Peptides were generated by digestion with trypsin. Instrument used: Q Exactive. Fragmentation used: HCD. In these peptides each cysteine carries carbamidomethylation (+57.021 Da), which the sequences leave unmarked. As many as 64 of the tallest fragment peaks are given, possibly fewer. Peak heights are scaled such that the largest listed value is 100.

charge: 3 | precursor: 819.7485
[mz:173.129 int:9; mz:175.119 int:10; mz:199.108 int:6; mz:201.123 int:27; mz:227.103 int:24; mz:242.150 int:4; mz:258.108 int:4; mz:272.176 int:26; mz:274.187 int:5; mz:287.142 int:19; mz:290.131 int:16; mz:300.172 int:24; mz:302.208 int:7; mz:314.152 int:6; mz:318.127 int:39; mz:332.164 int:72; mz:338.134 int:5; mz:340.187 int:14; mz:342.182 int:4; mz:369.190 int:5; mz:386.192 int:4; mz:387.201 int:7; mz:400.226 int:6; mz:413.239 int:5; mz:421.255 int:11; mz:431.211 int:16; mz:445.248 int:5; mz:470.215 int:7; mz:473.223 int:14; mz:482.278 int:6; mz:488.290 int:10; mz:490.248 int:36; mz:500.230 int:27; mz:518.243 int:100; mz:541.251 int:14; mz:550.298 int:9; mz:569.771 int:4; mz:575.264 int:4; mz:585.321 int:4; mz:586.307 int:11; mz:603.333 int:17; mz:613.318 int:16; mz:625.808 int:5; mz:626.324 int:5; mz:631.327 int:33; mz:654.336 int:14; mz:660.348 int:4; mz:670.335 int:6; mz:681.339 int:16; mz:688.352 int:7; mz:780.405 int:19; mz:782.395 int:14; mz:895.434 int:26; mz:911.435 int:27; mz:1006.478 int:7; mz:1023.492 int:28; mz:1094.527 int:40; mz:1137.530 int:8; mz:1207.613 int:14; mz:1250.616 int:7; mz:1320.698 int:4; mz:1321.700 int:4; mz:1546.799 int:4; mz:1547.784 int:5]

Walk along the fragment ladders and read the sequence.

Taking the precursor at m/z 819.7485 with its charge of 3+, we get a neutral mass of 2456.224 Da.

The y-ion series, read from the C-terminus, with a start of 19.018 (water plus a proton):
y1 175.119: +156.101 = R
y2 274.187: +99.068 = V
y3 421.255: +147.068 = F
y4 550.298: +129.043 = E
y5 681.339: +131.041 = M
y6 780.405: +99.066 = V
y7 895.434: +115.029 = D
y8 1023.492: +128.058 = Q
y9 1094.527: +71.035 = A
y10 1207.613: +113.086 = L/I
y11 1320.698: +113.085 = L/I
y13 1546.799: +226.101 = a mass that would fit E + P
Delta (MH+ - last y): 910.43 = a gap (residues unknown)

b series, N-terminal residue first, counted from a proton (1.007):
b(n) 470.215: +469.208 = a gap (residues unknown)
b(n) 541.251: +71.036 = A
b(n) 654.336: +113.085 = L/I
b(n) 782.395: +128.059 = Q
b(n) 911.435: +129.040 = E
b(n) 1137.530: +226.095 = a mass that would fit E + P
b(n) 1250.616: +113.086 = L/I

Sequence with mass gaps: [gap 469.208]ALQE[gap 226.095]LLAQDVMEFVR. Each L may be isoleucine.

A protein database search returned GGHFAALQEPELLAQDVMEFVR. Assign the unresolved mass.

469.208 = GGHFA (calculated 469.207)
226.095 = PE (calculated 226.095)
The peptide's calculated mass is 2456.216 Da.

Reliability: 0.99
Peak assignments: y1 +R (175.119), y2 +V (274.187), y3 +F (421.255), y4 +E (550.298), y5 +M (681.339), y6 +V (780.405), y7 +D (895.434), y8 +Q (1023.492), y9 +A (1094.527), y10 +L (1207.613), y11 +L (1320.698), y13 +PE (1546.799), b5 (470.215), b6 +A (541.251), b7 +L (654.336), b8 +Q (782.395), b9 +E (911.435), b11 +PE (1137.530), b12 +L (1250.616), b12^2+ (625.808), y5-H2O^2+ (332.164), int(PEL) (340.187), y11 13C (1321.700)